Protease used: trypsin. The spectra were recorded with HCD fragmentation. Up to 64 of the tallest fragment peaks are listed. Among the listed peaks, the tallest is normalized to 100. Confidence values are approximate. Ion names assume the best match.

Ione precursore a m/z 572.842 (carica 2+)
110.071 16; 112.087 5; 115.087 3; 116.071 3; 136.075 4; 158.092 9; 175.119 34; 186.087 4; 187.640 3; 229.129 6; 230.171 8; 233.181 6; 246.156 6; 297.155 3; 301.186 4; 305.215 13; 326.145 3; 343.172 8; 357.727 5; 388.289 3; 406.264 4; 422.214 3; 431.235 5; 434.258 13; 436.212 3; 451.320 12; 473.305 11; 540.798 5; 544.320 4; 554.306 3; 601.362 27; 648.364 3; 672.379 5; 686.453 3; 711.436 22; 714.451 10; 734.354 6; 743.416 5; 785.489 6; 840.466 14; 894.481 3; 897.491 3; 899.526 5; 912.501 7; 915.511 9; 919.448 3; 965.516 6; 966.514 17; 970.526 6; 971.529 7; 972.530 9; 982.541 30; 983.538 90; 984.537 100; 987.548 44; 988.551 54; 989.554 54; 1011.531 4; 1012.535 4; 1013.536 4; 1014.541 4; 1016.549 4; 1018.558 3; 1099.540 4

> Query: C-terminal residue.
R (arginine).

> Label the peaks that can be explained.
112.087 -> immonium R-17; 158.092 -> y1-17; 175.119 -> y1; 229.129 -> y2-17; 246.156 -> y2; 305.215 -> intact tag; 343.172 -> y3-17; 431.235 -> y4; 473.305 -> b2; 544.320 -> y5; 601.362 -> b3; 672.379 -> y6; 686.453 -> a4; 714.451 -> b4; 743.416 -> y7; 785.489 -> b5; 899.526 -> b6

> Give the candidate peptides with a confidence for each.
(tmtpro)-PAQLANAR
Match probability: 0.99

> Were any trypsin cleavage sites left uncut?
There are none.

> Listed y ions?
y1, y2, y4, y5, y6 and y7.

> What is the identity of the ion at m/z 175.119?
The annotation at m/z 175.119 is y1, which stands for the last residue (R), charge 1+.

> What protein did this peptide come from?
LIM domain and actin-binding protein 1 (LIMA1, Q9UHB6), residues 478 to 485.